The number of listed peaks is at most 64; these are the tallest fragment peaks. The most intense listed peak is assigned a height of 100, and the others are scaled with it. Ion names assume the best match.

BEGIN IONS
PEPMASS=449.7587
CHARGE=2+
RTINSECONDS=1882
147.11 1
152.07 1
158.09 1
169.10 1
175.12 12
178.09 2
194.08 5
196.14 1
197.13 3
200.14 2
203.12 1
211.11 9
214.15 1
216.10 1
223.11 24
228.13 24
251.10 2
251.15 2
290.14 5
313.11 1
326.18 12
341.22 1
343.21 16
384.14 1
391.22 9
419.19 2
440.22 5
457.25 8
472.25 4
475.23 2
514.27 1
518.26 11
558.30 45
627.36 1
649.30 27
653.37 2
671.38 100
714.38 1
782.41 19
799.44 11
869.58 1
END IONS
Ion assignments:
ion	m/z
y1-NH3	158.09
int PA	169.10
y1	175.12
a2	200.14
b2-NH3	211.11
int TN	216.10
b2	228.13
y3-NH3	326.18
b3	341.22
y3	343.21
y7-H2O^2+	391.22
y4-NH3	440.22
y4	457.25
y5	558.30
b6	653.37
y6	671.38
y7-NH3	782.41
y7	799.44
Possible peptides: {"VQITNPAR": "very strong"}
Molecular formula: C38H67N13O12; Error: -0.4 ppm; Intensity explained: 73%; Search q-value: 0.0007; Measured neutral mass: 897.503 Da; Specificity: one end was not made by the enzyme; Residues the ladder does not order: none

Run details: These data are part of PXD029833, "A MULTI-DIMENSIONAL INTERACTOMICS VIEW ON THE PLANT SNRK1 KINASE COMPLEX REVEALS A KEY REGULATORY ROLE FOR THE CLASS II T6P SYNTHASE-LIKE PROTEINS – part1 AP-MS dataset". The sample was sourced from Arabidopsis thaliana. The protease here was trypsin.